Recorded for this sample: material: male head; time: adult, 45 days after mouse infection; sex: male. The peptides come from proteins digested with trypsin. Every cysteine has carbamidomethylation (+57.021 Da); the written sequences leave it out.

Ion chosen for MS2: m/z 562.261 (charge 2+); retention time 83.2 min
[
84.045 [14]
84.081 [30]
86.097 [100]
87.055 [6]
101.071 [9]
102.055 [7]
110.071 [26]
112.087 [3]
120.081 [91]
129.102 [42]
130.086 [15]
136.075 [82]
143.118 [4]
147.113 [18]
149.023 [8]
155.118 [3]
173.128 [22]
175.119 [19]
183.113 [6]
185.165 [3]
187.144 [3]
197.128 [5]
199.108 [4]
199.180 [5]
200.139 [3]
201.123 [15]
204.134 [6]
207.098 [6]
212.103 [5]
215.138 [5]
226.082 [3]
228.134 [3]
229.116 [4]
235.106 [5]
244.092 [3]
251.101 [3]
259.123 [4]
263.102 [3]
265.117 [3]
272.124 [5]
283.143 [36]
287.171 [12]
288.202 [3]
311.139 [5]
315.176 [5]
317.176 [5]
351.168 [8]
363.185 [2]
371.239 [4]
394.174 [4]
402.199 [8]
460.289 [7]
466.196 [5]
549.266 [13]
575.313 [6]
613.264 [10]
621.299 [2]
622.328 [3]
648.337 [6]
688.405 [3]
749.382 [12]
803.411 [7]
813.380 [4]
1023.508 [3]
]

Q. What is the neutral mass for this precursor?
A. M = (m/z − 1.00728) × 2 = 1122.507 Da.

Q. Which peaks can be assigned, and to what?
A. y1 +K at 147.113 | y2 +G at 204.134 | y3 +M(ox) at 351.168 | y4 +D at 466.196 | y5 +F at 613.264 | y7 +TV at 813.380 | b2 +FY at 311.139 | y1-H2O at 129.102 | y1-NH3 at 130.086 | y3-CH4SO at 287.171 | y4-CH4SO at 402.199 | y5-CH4SO at 549.266 | y6-CH4SO at 648.337 | y7-CH4SO at 749.382 | b3-H2O at 394.174 | a2 at 283.143 | K-NH3 immonium at 84.081 | F immonium at 120.081 | Y immonium at 136.075

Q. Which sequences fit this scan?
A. {"FYTVFDM(ox)GK": "99%"}

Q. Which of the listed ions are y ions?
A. y1, y2, y3, y4, y5 and y7.

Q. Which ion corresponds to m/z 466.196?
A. m/z 466.196 is identified as y4, representing the last 4 residues (DMGK), charge 1+.

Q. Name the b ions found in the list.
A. b2.